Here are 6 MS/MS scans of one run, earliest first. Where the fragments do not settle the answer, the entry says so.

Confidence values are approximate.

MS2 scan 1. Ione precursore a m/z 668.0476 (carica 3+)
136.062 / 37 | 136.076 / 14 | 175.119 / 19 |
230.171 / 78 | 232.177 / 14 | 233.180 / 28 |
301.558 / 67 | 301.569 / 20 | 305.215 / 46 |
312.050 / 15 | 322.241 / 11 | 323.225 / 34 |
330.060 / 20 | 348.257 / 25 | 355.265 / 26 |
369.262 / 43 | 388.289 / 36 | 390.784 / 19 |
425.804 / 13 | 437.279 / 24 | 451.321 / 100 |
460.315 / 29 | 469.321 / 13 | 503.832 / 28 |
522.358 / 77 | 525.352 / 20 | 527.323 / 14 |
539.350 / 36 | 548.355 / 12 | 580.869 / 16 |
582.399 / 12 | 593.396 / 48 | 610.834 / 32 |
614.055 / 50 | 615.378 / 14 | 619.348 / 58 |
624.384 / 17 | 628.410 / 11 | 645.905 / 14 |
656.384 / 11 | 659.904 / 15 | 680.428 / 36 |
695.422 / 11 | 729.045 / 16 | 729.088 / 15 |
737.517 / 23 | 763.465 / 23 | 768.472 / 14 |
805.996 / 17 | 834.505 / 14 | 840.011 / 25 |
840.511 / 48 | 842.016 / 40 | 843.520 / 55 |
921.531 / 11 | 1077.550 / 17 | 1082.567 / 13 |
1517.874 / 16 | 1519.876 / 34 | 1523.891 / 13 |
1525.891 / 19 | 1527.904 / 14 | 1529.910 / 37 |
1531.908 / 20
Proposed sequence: [+304.2071]-K[+304.2071]LSS[+79.9663]AM[+15.9949]SAAK[+304.2071] (low, 60%); or [+304.2071]-K[+304.2071]LS[+79.9663]SAM[+15.9949]SAAK[+304.2071] (low, 40%)
The peaks do not settle the modification site.
Peak labels, assuming the first:
136.062 / 37 <unassigned> | 136.076 / 14 <unassigned> | 175.119 / 19 <unassigned> |
230.171 / 78 <unassigned> | 232.177 / 14 <unassigned> | 233.180 / 28 <unassigned> |
301.558 / 67 <unassigned> | 301.569 / 20 <unassigned> | 305.215 / 46 <whole tag> |
312.050 / 15 <unassigned> | 322.241 / 11 <unassigned> | 323.225 / 34 <unassigned> |
330.060 / 20 <unassigned> | 348.257 / 25 <unassigned> | 355.265 / 26 <unassigned> |
369.262 / 43 <b1(2+)> | 388.289 / 36 <unassigned> | 390.784 / 19 <unassigned> |
425.804 / 13 <b2(2+)> | 437.279 / 24 <unassigned> | 451.321 / 100 <y1> |
460.315 / 29 <b3-18(2+)> | 469.321 / 13 <b3(2+)> | 503.832 / 28 <b4-98(2+)> |
522.358 / 77 <y2> | 525.352 / 20 <unassigned> | 527.323 / 14 <unassigned> |
539.350 / 36 <b5-98(2+)> | 548.355 / 12 <unassigned> | 580.869 / 16 <unassigned> |
582.399 / 12 <unassigned> | 593.396 / 48 <y3> | 610.834 / 32 <unassigned> |
614.055 / 50 <unassigned> | 615.378 / 14 <unassigned> | 619.348 / 58 <unassigned> |
624.384 / 17 <unassigned> | 628.410 / 11 <unassigned> | 645.905 / 14 <unassigned> |
656.384 / 11 <b7-98(2+)> | 659.904 / 15 <unassigned> | 680.428 / 36 <y4> |
695.422 / 11 <unassigned> | 729.045 / 16 <unassigned> | 729.088 / 15 <unassigned> |
737.517 / 23 <b1> | 763.465 / 23 <y5-64> | 768.472 / 14 <unassigned> |
805.996 / 17 <unassigned> | 834.505 / 14 <y6-64> | 840.011 / 25 <unassigned> |
840.511 / 48 <unassigned> | 842.016 / 40 <unassigned> | 843.520 / 55 <unassigned> |
921.531 / 11 <unassigned> | 1077.550 / 17 <unassigned> | 1082.567 / 13 <unassigned> |
1517.874 / 16 <unassigned> | 1519.876 / 34 <unassigned> | 1523.891 / 13 <unassigned> |
1525.891 / 19 <unassigned> | 1527.904 / 14 <unassigned> | 1529.910 / 37 <unassigned> |
1531.908 / 20 <unassigned>

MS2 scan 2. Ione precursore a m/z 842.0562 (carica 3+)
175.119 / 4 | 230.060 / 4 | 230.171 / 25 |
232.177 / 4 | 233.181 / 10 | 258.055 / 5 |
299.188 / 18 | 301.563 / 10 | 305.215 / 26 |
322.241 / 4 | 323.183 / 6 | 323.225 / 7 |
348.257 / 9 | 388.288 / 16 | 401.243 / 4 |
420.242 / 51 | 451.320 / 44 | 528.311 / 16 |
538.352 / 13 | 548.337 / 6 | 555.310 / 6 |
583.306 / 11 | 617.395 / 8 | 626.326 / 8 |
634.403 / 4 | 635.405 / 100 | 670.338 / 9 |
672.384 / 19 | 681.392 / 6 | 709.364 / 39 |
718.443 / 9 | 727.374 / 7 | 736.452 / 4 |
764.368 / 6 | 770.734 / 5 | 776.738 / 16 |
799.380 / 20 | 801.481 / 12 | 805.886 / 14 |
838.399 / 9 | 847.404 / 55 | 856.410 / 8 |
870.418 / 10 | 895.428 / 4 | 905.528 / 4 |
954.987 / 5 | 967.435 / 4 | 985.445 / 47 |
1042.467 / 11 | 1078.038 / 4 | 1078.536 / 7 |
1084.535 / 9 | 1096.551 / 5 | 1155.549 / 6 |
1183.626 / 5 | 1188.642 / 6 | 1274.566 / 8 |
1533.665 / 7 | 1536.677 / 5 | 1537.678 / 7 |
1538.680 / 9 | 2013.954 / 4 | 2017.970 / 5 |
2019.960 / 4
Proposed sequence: [+304.2071]-DYSEADGLSERT[+79.9663]T[+79.9663]PSK[+304.2071] (fairly high, 90%); or [+304.2071]-DYSEADGLS[+79.9663]ERTT[+79.9663]PSK[+304.2071] (very low, 5%)
The peaks do not settle the modification site.
Modifications: a TMTpro tag on the N-terminus, phosphorylation on T12, phosphorylation on T13 and a TMTpro tag on K16 | Precursor mass error: +1.6 ppm
Peak labels, assuming the first:
175.119 / 4 <unassigned> | 230.060 / 4 <unassigned> | 230.171 / 25 <unassigned> |
232.177 / 4 <unassigned> | 233.181 / 10 <unassigned> | 258.055 / 5 <unassigned> |
299.188 / 18 <unassigned> | 301.563 / 10 <unassigned> | 305.215 / 26 <whole tag> |
322.241 / 4 <unassigned> | 323.183 / 6 <unassigned> | 323.225 / 7 <unassigned> |
348.257 / 9 <unassigned> | 388.288 / 16 <unassigned> | 401.243 / 4 <unassigned> |
420.242 / 51 <b1> | 451.320 / 44 <y1> | 528.311 / 16 <unassigned> |
538.352 / 13 <y2> | 548.337 / 6 <unassigned> | 555.310 / 6 <a2> |
583.306 / 11 <b2> | 617.395 / 8 <y3-18> | 626.326 / 8 <unassigned> |
634.403 / 4 <unassigned> | 635.405 / 100 <y3> | 670.338 / 9 <b3> |
672.384 / 19 <unassigned> | 681.392 / 6 <unassigned> | 709.364 / 39 <unassigned> |
718.443 / 9 <y4-98> | 727.374 / 7 <unassigned> | 736.452 / 4 <unassigned> |
764.368 / 6 <b11(2+)> | 770.734 / 5 <unassigned> | 776.738 / 16 <unassigned> |
799.380 / 20 <b4> | 801.481 / 12 <unassigned> | 805.886 / 14 <b12-98(2+)> |
838.399 / 9 <unassigned> | 847.404 / 55 <unassigned> | 856.410 / 8 <unassigned> |
870.418 / 10 <b5> | 895.428 / 4 <unassigned> | 905.528 / 4 <unassigned> |
954.987 / 5 <unassigned> | 967.435 / 4 <b6-18> | 985.445 / 47 <b6> |
1042.467 / 11 <b7> | 1078.038 / 4 <unassigned> | 1078.536 / 7 <unassigned> |
1084.535 / 9 <unassigned> | 1096.551 / 5 <unassigned> | 1155.549 / 6 <b8> |
1183.626 / 5 <unassigned> | 1188.642 / 6 <unassigned> | 1274.566 / 8 <unassigned> |
1533.665 / 7 <unassigned> | 1536.677 / 5 <unassigned> | 1537.678 / 7 <unassigned> |
1538.680 / 9 <unassigned> | 2013.954 / 4 <unassigned> | 2017.970 / 5 <unassigned> |
2019.960 / 4 <unassigned>

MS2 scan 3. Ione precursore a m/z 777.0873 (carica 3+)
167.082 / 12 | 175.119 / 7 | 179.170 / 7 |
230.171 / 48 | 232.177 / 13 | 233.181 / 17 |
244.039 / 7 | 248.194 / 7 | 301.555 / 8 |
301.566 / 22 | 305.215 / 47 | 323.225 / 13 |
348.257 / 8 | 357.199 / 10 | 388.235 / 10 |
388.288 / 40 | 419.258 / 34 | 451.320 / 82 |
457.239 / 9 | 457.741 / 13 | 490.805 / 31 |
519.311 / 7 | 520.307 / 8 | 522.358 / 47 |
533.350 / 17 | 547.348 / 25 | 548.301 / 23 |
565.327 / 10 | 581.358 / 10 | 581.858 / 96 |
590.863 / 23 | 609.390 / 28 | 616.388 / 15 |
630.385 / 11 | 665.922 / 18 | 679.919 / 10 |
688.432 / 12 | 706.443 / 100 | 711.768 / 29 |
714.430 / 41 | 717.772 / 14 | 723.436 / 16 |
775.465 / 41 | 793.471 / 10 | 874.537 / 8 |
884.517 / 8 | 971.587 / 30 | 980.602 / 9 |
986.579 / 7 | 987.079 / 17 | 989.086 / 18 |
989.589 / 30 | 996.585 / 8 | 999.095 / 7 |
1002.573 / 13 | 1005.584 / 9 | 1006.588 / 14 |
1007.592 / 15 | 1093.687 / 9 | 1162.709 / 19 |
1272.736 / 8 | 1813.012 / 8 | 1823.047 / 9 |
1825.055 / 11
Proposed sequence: [+304.2071]-NEK[+304.2071]LS[+79.9663]PVS[+79.9663]PSAK[+304.2071] (high, 99%)
Modifications: a TMTpro tag on the N-terminus, a TMTpro tag on K3, phosphorylation on S5, phosphorylation on S8 and a TMTpro tag on K12 | Precursor mass error: +3.8 ppm
Peak labels:
167.082 / 12 <unassigned> | 175.119 / 7 <unassigned> | 179.170 / 7 <unassigned> |
230.171 / 48 <unassigned> | 232.177 / 13 <unassigned> | 233.181 / 17 <unassigned> |
244.039 / 7 <unassigned> | 248.194 / 7 <unassigned> | 301.555 / 8 <unassigned> |
301.566 / 22 <unassigned> | 305.215 / 47 <whole tag> | 323.225 / 13 <unassigned> |
348.257 / 8 <unassigned> | 357.199 / 10 <unassigned> | 388.235 / 10 <y5-98(2+)> |
388.288 / 40 <unassigned> | 419.258 / 34 <b1> | 451.320 / 82 <y1> |
457.239 / 9 <unassigned> | 457.741 / 13 <unassigned> | 490.805 / 31 <b3(2+)> |
519.311 / 7 <unassigned> | 520.307 / 8 <a2> | 522.358 / 47 <y2> |
533.350 / 17 <unassigned> | 547.348 / 25 <b4(2+)> | 548.301 / 23 <b2> |
565.327 / 10 <unassigned> | 581.358 / 10 <unassigned> | 581.858 / 96 <b5-98(2+)> |
590.863 / 23 <unassigned> | 609.390 / 28 <y3> | 616.388 / 15 <unassigned> |
630.385 / 11 <b6-98(2+)> | 665.922 / 18 <unassigned> | 679.919 / 10 <b7-98(2+)> |
688.432 / 12 <y4-18> | 706.443 / 100 <y4> | 711.768 / 29 <unassigned> |
714.430 / 41 <unassigned> | 717.772 / 14 <unassigned> | 723.436 / 16 <unassigned> |
775.465 / 41 <y5-98> | 793.471 / 10 <unassigned> | 874.537 / 8 <y6-98> |
884.517 / 8 <unassigned> | 971.587 / 30 <y7-98> | 980.602 / 9 <b3> |
986.579 / 7 <unassigned> | 987.079 / 17 <unassigned> | 989.086 / 18 <unassigned> |
989.589 / 30 <unassigned> | 996.585 / 8 <unassigned> | 999.095 / 7 <unassigned> |
1002.573 / 13 <unassigned> | 1005.584 / 9 <unassigned> | 1006.588 / 14 <unassigned> |
1007.592 / 15 <unassigned> | 1093.687 / 9 <b4> | 1162.709 / 19 <b5-98> |
1272.736 / 8 <unassigned> | 1813.012 / 8 <y11-98> | 1823.047 / 9 <unassigned> |
1825.055 / 11 <unassigned>

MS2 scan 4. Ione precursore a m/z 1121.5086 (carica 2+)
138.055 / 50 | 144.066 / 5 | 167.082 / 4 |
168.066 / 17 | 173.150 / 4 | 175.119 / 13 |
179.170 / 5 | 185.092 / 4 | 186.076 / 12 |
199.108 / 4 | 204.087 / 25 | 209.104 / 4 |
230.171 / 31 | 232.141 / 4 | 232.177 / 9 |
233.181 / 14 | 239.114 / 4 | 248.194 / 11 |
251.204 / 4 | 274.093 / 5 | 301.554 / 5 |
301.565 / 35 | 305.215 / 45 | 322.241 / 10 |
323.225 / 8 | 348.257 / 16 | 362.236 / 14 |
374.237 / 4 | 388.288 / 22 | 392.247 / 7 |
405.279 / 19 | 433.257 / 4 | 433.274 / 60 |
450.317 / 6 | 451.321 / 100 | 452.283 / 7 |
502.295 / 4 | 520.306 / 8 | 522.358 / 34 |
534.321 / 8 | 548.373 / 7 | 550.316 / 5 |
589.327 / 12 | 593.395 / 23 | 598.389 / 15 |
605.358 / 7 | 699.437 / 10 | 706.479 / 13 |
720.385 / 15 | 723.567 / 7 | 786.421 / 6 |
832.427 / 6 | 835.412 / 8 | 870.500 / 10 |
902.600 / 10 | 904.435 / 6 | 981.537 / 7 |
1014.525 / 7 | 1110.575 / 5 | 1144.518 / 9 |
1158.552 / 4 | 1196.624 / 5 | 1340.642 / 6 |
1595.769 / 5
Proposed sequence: [+304.2071]-QSS[+79.9663]FNS[+79.9663]QEGNTFK[+304.2071] (fairly high, 95%)
Modifications: a TMTpro tag on the N-terminus, phosphorylation on S3, phosphorylation on S6 and a TMTpro tag on K13 | Precursor mass error: +1.1 ppm
Peak labels:
138.055 / 50 <unassigned> | 144.066 / 5 <unassigned> | 167.082 / 4 <unassigned> |
168.066 / 17 <unassigned> | 173.150 / 4 <unassigned> | 175.119 / 13 <unassigned> |
179.170 / 5 <unassigned> | 185.092 / 4 <unassigned> | 186.076 / 12 <unassigned> |
199.108 / 4 <unassigned> | 204.087 / 25 <unassigned> | 209.104 / 4 <unassigned> |
230.171 / 31 <unassigned> | 232.141 / 4 <unassigned> | 232.177 / 9 <unassigned> |
233.181 / 14 <unassigned> | 239.114 / 4 <unassigned> | 248.194 / 11 <unassigned> |
251.204 / 4 <unassigned> | 274.093 / 5 <unassigned> | 301.554 / 5 <unassigned> |
301.565 / 35 <unassigned> | 305.215 / 45 <whole tag> | 322.241 / 10 <unassigned> |
323.225 / 8 <unassigned> | 348.257 / 16 <unassigned> | 362.236 / 14 <unassigned> |
374.237 / 4 <unassigned> | 388.288 / 22 <unassigned> | 392.247 / 7 <unassigned> |
405.279 / 19 <a1> | 433.257 / 4 <unassigned> | 433.274 / 60 <b1> |
450.317 / 6 <unassigned> | 451.321 / 100 <y1> | 452.283 / 7 <unassigned> |
502.295 / 4 <b2-18> | 520.306 / 8 <b2> | 522.358 / 34 <unassigned> |
534.321 / 8 <unassigned> | 548.373 / 7 <unassigned> | 550.316 / 5 <unassigned> |
589.327 / 12 <b3-98> | 593.395 / 23 <unassigned> | 598.389 / 15 <y2> |
605.358 / 7 <unassigned> | 699.437 / 10 <y3> | 706.479 / 13 <unassigned> |
720.385 / 15 <unassigned> | 723.567 / 7 <unassigned> | 786.421 / 6 <unassigned> |
832.427 / 6 <unassigned> | 835.412 / 8 <unassigned> | 870.500 / 10 <y5> |
902.600 / 10 <unassigned> | 904.435 / 6 <unassigned> | 981.537 / 7 <y6-18> |
1014.525 / 7 <unassigned> | 1110.575 / 5 <y7-17> | 1144.518 / 9 <unassigned> |
1158.552 / 4 <unassigned> | 1196.624 / 5 <y8-98> | 1340.642 / 6 <unassigned> |
1595.769 / 5 <unassigned>

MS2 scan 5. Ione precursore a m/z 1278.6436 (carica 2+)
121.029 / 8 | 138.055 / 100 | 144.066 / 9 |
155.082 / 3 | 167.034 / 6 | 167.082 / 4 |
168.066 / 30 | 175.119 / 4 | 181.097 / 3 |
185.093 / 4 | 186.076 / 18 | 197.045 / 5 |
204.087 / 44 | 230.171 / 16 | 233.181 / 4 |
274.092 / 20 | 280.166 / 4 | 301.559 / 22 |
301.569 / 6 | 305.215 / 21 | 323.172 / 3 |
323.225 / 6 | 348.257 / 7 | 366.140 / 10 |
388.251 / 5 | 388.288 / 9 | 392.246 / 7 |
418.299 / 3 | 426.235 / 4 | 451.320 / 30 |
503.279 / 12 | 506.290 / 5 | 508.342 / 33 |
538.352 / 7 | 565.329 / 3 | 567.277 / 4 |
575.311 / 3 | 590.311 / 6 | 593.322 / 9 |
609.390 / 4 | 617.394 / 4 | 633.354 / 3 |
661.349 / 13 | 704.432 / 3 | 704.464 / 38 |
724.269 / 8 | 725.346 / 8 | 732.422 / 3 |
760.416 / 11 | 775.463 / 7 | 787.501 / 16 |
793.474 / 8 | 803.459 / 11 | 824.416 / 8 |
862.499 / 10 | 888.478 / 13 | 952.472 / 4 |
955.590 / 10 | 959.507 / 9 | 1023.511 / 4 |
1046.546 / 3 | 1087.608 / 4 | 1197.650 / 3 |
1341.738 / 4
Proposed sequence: [+304.2071]-M[+15.9949]DSAVQAS[+79.9663]LSLPAT[+79.9663]PVGK[+304.2071] (low, 55%); or [+304.2071]-M[+15.9949]DSAVQASLS[+79.9663]LPAT[+79.9663]PVGK[+304.2071] (low, 45%)
The peaks do not settle the modification site.
Peak labels, assuming the first:
121.029 / 8 <unassigned> | 138.055 / 100 <unassigned> | 144.066 / 9 <unassigned> |
155.082 / 3 <unassigned> | 167.034 / 6 <unassigned> | 167.082 / 4 <unassigned> |
168.066 / 30 <unassigned> | 175.119 / 4 <unassigned> | 181.097 / 3 <unassigned> |
185.093 / 4 <unassigned> | 186.076 / 18 <unassigned> | 197.045 / 5 <unassigned> |
204.087 / 44 <unassigned> | 230.171 / 16 <unassigned> | 233.181 / 4 <unassigned> |
274.092 / 20 <unassigned> | 280.166 / 4 <unassigned> | 301.559 / 22 <unassigned> |
301.569 / 6 <unassigned> | 305.215 / 21 <whole tag> | 323.172 / 3 <unassigned> |
323.225 / 6 <unassigned> | 348.257 / 7 <unassigned> | 366.140 / 10 <unassigned> |
388.251 / 5 <unassigned> | 388.288 / 9 <unassigned> | 392.246 / 7 <unassigned> |
418.299 / 3 <unassigned> | 426.235 / 4 <unassigned> | 451.320 / 30 <y1> |
503.279 / 12 <b2-64> | 506.290 / 5 <unassigned> | 508.342 / 33 <y2> |
538.352 / 7 <unassigned> | 565.329 / 3 <unassigned> | 567.277 / 4 <b2> |
575.311 / 3 <unassigned> | 590.311 / 6 <b3-64> | 593.322 / 9 <unassigned> |
609.390 / 4 <unassigned> | 617.394 / 4 <unassigned> | 633.354 / 3 <unassigned> |
661.349 / 13 <b4-64> | 704.432 / 3 <unassigned> | 704.464 / 38 <y4> |
724.269 / 8 <unassigned> | 725.346 / 8 <b4> | 732.422 / 3 <unassigned> |
760.416 / 11 <b5-64> | 775.463 / 7 <unassigned> | 787.501 / 16 <y5-98> |
793.474 / 8 <unassigned> | 803.459 / 11 <unassigned> | 824.416 / 8 <b5> |
862.499 / 10 <unassigned> | 888.478 / 13 <b6-64> | 952.472 / 4 <b6> |
955.590 / 10 <y7-98> | 959.507 / 9 <b7-64> | 1023.511 / 4 <b7> |
1046.546 / 3 <unassigned> | 1087.608 / 4 <unassigned> | 1197.650 / 3 <unassigned> |
1341.738 / 4 <unassigned>

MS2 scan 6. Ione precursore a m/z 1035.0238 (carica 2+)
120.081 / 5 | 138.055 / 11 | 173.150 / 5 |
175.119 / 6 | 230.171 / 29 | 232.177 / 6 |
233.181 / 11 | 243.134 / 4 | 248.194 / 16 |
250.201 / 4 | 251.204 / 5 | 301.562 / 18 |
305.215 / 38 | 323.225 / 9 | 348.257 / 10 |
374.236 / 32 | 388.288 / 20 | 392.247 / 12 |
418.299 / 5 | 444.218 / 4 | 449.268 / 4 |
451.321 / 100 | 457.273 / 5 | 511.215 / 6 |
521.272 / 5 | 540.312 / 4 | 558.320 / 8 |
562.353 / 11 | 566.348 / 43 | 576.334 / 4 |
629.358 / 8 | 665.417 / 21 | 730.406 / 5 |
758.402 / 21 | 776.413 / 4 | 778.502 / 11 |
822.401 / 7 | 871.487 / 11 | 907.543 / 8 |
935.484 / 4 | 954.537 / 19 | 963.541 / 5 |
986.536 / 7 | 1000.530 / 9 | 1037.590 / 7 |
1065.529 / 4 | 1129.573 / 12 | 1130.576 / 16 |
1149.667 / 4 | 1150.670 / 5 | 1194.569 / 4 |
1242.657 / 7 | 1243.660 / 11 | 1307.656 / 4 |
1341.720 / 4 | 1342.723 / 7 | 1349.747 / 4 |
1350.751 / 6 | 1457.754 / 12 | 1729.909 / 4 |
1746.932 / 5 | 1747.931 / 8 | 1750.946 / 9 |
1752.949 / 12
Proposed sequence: [+304.2071]-S[+79.9663]M[+15.9949]TAELEELVDK[+304.2071] (low, 50%); or [+304.2071]-SM[+15.9949]T[+79.9663]AELEELVDK[+304.2071] (low, 50%)
The peaks do not settle the modification site.
Peak labels, assuming the first:
120.081 / 5 <unassigned> | 138.055 / 11 <unassigned> | 173.150 / 5 <unassigned> |
175.119 / 6 <unassigned> | 230.171 / 29 <unassigned> | 232.177 / 6 <unassigned> |
233.181 / 11 <unassigned> | 243.134 / 4 <unassigned> | 248.194 / 16 <unassigned> |
250.201 / 4 <unassigned> | 251.204 / 5 <unassigned> | 301.562 / 18 <unassigned> |
305.215 / 38 <whole tag> | 323.225 / 9 <unassigned> | 348.257 / 10 <unassigned> |
374.236 / 32 <unassigned> | 388.288 / 20 <unassigned> | 392.247 / 12 <unassigned> |
418.299 / 5 <unassigned> | 444.218 / 4 <a1> | 449.268 / 4 <unassigned> |
451.321 / 100 <y1> | 457.273 / 5 <unassigned> | 511.215 / 6 <unassigned> |
521.272 / 5 <b2-98> | 540.312 / 4 <unassigned> | 558.320 / 8 <unassigned> |
562.353 / 11 <unassigned> | 566.348 / 43 <y2> | 576.334 / 4 <unassigned> |
629.358 / 8 <unassigned> | 665.417 / 21 <y3> | 730.406 / 5 <unassigned> |
758.402 / 21 <unassigned> | 776.413 / 4 <unassigned> | 778.502 / 11 <y4> |
822.401 / 7 <b5-98> | 871.487 / 11 <unassigned> | 907.543 / 8 <y5> |
935.484 / 4 <b6-98> | 954.537 / 19 <unassigned> | 963.541 / 5 <unassigned> |
986.536 / 7 <unassigned> | 1000.530 / 9 <unassigned> | 1037.590 / 7 <unassigned> |
1065.529 / 4 <unassigned> | 1129.573 / 12 <unassigned> | 1130.576 / 16 <unassigned> |
1149.667 / 4 <y7> | 1150.670 / 5 <y7 M+1> | 1194.569 / 4 <unassigned> |
1242.657 / 7 <unassigned> | 1243.660 / 11 <unassigned> | 1307.656 / 4 <unassigned> |
1341.720 / 4 <unassigned> | 1342.723 / 7 <unassigned> | 1349.747 / 4 <y9> |
1350.751 / 6 <y9 M+1> | 1457.754 / 12 <unassigned> | 1729.909 / 4 <unassigned> |
1746.932 / 5 <unassigned> | 1747.931 / 8 <unassigned> | 1750.946 / 9 <unassigned> |
1752.949 / 12 <unassigned>

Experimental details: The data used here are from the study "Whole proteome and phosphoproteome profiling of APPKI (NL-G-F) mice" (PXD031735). Source organism: Mus musculus. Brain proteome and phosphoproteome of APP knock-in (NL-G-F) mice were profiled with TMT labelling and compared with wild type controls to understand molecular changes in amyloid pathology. Sample details: material: brain. Digestion: trypsin. Precursors were fragmented using HCD; instrument: Q Exactive HF.